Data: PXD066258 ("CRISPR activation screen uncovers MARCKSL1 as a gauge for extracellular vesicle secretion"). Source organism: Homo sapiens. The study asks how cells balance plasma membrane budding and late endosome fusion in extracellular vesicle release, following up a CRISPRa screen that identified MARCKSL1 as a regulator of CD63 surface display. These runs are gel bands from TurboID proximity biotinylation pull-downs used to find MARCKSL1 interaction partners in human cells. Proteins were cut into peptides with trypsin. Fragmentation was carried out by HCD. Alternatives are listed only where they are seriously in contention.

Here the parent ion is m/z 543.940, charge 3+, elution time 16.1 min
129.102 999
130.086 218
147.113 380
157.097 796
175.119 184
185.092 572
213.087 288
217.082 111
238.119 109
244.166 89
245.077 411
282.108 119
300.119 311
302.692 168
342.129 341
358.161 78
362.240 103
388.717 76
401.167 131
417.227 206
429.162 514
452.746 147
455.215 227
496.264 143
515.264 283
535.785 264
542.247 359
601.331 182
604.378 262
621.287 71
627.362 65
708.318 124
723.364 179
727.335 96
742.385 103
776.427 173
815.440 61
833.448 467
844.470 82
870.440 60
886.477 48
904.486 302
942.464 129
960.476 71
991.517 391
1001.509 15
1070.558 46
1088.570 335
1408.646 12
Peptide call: SPDELPSAGGDGGKSKK [high, 99%]
Theoretical neutral mass: 1628.8006 Da
Explained intensity: 88%
Bonds covered: 11 of 16
Source protein: Protein diaphanous homolog 1 (DIAPH1, O60610)
Location: 22-38
Taxon: Homo sapiens
Fragment assignments: 147.113: y1 | 362.240: y3 | 604.378: y6 | 302.692: y6++ | 776.427: y8 | 388.717: y8++ | 833.448: y9 | 417.227: y9++ | 904.486: y10 | 452.746: y10++ | 991.517: y11 | 496.264: y11++ | 1088.570: y12 | 601.331: y13++ | 723.364: y15++ | 185.092: b2 | 300.119: b3 | 429.162: b4 | 542.247: b5 | 129.102: y1-H2O | 130.086: y1-NH3 | 815.440: y9-H2O | 886.477: y10-H2O | 1070.558: y12-H2O | 535.785: y12-H2O++ | 282.108: b3-H2O | 621.287: b6-H2O | 708.318: b7-H2O | 157.097: a2 | 401.167: a4 | 213.087: PD internal | 217.082: DE-CO internal | 245.077: DE internal | 342.129: PDE internal | 358.161: DEL internal | 455.215: PDEL internal